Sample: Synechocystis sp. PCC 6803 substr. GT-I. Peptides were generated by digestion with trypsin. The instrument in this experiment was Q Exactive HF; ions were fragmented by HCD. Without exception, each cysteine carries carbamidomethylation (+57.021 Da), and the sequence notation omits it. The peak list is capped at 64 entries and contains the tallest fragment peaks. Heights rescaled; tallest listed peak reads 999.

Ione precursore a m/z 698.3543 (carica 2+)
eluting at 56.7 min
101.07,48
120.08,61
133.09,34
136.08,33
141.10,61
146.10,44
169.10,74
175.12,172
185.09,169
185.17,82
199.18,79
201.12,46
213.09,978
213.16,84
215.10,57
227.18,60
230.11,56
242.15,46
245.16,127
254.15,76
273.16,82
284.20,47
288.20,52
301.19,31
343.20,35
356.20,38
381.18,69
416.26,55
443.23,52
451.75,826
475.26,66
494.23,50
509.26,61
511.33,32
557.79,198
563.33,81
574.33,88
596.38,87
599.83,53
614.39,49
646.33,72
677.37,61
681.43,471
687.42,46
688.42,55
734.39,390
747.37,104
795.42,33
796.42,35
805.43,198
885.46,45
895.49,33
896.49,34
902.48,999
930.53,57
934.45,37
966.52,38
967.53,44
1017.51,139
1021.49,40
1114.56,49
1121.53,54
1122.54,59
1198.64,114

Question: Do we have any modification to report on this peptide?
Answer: Yes, record cyclisation to pyroglutamate on the N-terminus.

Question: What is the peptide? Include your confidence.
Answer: (-17.03)-QGIPDPAGNFQLR (99%)

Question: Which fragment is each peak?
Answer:
- 101.07: immonium Q
- 120.08: immonium F
- 141.10: int(PA-CO)
- 169.10: int(PA)
- 175.12: y_1
- 185.09: int(PD-CO)
- 213.09: int(PD)
- 242.15: int(QL)
- 254.15: a_3
- 288.20: y_2
- 381.18: int(PDPA)
- 416.26: y_3
- 443.23: y_8-NH3²⁺
- 451.75: y_8²⁺
- 494.23: b_5
- 509.26: y_9²⁺
- 557.79: y_10²⁺
- 563.33: y_4
- 677.37: y_5
- 734.39: y_6
- 805.43: y_7
- 885.46: y_8-NH3
- 902.48: y_8
- 1017.51: y_9
- 1114.56: y_10

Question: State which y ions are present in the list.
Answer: y1, y2, y3, y4, y5, y6, y7, y8, y9 and y10.

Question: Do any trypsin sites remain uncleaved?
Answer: It has none.